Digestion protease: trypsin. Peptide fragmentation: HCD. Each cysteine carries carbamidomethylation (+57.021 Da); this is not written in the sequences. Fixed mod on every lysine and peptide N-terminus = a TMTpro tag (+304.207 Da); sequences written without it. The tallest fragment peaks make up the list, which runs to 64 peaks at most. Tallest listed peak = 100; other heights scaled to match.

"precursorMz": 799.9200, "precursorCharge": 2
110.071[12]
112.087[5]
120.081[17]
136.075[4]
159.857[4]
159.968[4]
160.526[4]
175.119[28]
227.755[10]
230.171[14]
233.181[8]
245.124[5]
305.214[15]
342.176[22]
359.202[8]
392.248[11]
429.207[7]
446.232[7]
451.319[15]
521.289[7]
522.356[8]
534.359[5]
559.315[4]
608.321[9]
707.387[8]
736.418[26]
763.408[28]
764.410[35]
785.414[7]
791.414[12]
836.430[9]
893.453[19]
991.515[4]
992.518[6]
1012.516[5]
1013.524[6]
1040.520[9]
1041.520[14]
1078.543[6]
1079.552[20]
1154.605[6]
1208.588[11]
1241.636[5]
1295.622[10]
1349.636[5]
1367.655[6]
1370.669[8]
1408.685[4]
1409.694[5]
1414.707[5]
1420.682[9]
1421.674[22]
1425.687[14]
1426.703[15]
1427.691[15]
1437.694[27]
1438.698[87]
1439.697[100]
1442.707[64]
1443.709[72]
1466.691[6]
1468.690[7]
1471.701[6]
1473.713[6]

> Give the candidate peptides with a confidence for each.
SESVEGFLSPSR
Estimated confidence: very strong, 99%
Next best: none found

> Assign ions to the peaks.
175.12 = y1, 359.20 = y3, 446.23 = y4, 559.32 = y5, 763.41 = y7, 991.52 = y9, 1078.54 = y10, 392.25 = b1, 521.29 = b2, 608.32 = b3, 707.39 = b4, 836.43 = b5, 893.45 = b6, 1040.52 = b7, 245.12 = y2-NH3, 342.18 = y3-NH3, 429.21 = y4-NH3, 791.41 = precursor-NH3++, 112.09 = immonium R-NH3, 120.08 = immonium F, 305.21 = intact tag

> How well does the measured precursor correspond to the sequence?
The deviation from the calculated m/z of 799.9209 is -1.1 ppm.

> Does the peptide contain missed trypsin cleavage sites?
The peptide contains none.

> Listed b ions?
b1, b2, b3, b4, b5, b6 and b7.

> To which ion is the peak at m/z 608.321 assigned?
m/z 608.321 = b3; the first 3 residues (SES), charge 1+.